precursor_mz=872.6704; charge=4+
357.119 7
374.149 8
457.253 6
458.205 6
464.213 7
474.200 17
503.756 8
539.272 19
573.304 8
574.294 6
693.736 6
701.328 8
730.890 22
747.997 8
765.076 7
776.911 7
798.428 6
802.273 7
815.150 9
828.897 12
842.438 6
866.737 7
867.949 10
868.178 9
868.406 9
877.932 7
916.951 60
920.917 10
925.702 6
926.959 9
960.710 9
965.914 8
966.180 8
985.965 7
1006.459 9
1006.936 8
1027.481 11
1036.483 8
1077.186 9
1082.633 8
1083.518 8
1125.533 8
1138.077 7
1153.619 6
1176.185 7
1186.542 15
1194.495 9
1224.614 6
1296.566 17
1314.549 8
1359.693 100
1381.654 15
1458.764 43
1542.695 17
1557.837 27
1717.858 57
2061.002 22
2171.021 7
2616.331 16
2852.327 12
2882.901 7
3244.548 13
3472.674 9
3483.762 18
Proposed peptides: {"IESSSSHVAEGETLDLN[+0.9840]C[+57.0215]VVPGQAHAQVTWHK": "90%"}
Calculated monoisotopic mass: 3486.6474 Da | Error: +1.5 ppm | Cleavages seen: 11 of 31 | Protein match: Basement membrane-specific heparan sulfate proteoglycan core protein (HSPG2, P98160) | Residues: 2731-2762 | Species: Homo sapiens | Neutral mass: 3486.652 Da | Order taken from the database: E2-E10, G11-E12, T13-L14, P21-A26, Q27-K32
Fragment ions:
357.119 7 ?
374.149 8 ?
457.253 6 ?
458.205 6 ?
464.213 7 ?
474.200 17 internal-N[+0.9840]C[+57.0215]VV
503.756 8 ?
539.272 19 ?
573.304 8 ?
574.294 6 ?
693.736 6 ?
701.328 8 ?
730.890 22 ?
747.997 8 ?
765.076 7 ?
776.911 7 ?
798.428 6 y6
802.273 7 ?
815.150 9 ?
828.897 12 ?
842.438 6 ?
866.737 7 ?
867.949 10 ?
868.178 9 parent-18^4
868.406 9 parent-17^4
877.932 7 ?
916.951 60 y16^2
920.917 10 ?
925.702 6 ?
926.959 9 ?
960.710 9 ?
965.914 8 b18^2
966.180 8 ?
985.965 7 ?
1006.459 9 b19-18^2
1006.936 8 b19-17^2
1027.481 11 b10
1036.483 8 ?
1077.186 9 ?
1082.633 8 ?
1083.518 8 ?
1125.533 8 y31^3
1138.077 7 y20^2
1153.619 6 ?
1176.185 7 ?
1186.542 15 ?
1194.495 9 ?
1224.614 6 ?
1296.566 17 b13-18
1314.549 8 ?
1359.693 100 y12
1381.654 15 ?
1458.764 43 y13
1542.695 17 b15
1557.837 27 y14
1717.858 57 y15
2061.002 22 y18
2171.021 7 ?
2616.331 16 ?
2852.327 12 ?
2882.901 7 ?
3244.548 13 ?
3472.674 9 ?
3483.762 18 ?

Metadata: Sample from Homo sapiens. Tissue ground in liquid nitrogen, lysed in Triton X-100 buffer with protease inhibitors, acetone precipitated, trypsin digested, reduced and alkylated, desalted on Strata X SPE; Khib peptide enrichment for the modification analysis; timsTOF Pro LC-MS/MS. Proteins were proteolysed with trypsin. Note that the instrument was timsTOF Pro. Processing: isotope clusters collapsed and converted to charge 1; other peaks left as measured.